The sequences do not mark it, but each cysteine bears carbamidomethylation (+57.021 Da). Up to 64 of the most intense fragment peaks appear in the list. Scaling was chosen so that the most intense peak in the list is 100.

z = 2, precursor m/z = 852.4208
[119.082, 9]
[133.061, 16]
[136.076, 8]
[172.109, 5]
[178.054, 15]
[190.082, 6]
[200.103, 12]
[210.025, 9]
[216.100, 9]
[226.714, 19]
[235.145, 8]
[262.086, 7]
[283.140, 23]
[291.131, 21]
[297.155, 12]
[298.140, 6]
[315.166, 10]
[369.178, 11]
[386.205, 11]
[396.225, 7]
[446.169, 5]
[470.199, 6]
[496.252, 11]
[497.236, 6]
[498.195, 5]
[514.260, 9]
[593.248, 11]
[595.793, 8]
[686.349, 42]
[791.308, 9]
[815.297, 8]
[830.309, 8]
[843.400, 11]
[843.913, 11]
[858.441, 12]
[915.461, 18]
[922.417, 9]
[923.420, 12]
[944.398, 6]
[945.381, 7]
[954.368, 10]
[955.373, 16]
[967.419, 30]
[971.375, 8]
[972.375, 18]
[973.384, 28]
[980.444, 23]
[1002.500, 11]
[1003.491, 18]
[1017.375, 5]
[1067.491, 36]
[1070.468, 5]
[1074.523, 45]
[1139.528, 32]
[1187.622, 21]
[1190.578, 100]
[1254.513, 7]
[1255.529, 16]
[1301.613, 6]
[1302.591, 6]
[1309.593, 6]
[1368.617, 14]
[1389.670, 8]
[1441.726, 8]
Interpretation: QSVAQPLGPENLHGEQ (confident, 99%)
Modified residues: none
Precursor mass error: -0.2 ppm
Bonds covered: 8 of 15
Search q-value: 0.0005
Cleavage: one end was not made by the enzyme
Ion assignments:
470.199	y4
923.420	y8
980.444	y9
1190.578	y11
595.793	y11++
1389.670	y13
216.100	b2
315.166	b3
386.205	b4
514.260	b5
686.349	b13++
1301.613	y12-NH3
297.155	b3-H2O
298.140	b3-NH3
369.178	b4-NH3
496.252	b5-H2O
497.236	b5-NH3
843.913	precursor-NH3++
396.225	internal-VAQP

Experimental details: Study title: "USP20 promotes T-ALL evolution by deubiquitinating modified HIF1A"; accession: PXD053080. The specimen is from Homo sapiens. Experimental condition: material: cell lysate immunoprecipitate; genotype: USP20-Flag overexpression; treatment: anti-Flag (USP20-Flag) pull-down. enzyme=trypsin. MS/MS acquired on Orbitrap Exploris 480. Fragment m/z values are singly charged equivalents where a charge could be assigned, and as recorded otherwise.